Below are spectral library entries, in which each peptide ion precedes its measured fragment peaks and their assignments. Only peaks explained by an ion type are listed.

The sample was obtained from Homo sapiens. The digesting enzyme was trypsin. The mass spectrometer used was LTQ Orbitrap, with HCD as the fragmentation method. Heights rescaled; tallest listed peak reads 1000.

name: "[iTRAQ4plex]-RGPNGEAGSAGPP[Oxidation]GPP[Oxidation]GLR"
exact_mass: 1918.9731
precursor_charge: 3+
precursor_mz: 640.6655
mzs: [127.086,143.081,145.108,155.081,158.092,171.076,175.119,211.108,268.129,278.166,285.168,313.677,345.223,363.200,369.684,378.199,405.207,411.726,413.717,433.222,433.718,441.245,442.227,458.272,476.738,485.743,512.258,521.264,538.298,549.774,555.324,569.327,609.326,612.345,626.349,708.361,725.393,738.363,755.390,822.445,879.470,883.448,1098.538]
intensities: [43,60,30,40,28,101,70,51,27,139,52,140,25,169,40,295,41,339,248,27,53,39,303,296,408,169,87,64,37,124,259,43,31,283,58,39,1000,43,130,140,58,39,26]
label: ["int. GP-CO","int. P[Oxidation]G-CO","cleaved tag","int. GP","y1-NH3","int. P[Oxidation]G","y1","int. PP[Oxidation]","int. GPP[Oxidation]","y5(2+)","b4(2+)","b5(2+)","y3","y7(2+)","b6-NH3(2+)","b6(2+)","b7-NH3(2+)","y8(2+)","b7(2+)","b8-H2O(2+)","b8-NH3(2+)","y4-NH3","b8(2+)","y4","b9-H2O(2+)","b9(2+)","b10-H2O(2+)","b10(2+)","y5-NH3","b11(2+)","y5","b4","b5-NH3","y6","b5","y7-NH3","y7","b6-NH3","b6","y8","y9","b8","b11"]
Conf.: strong, 90%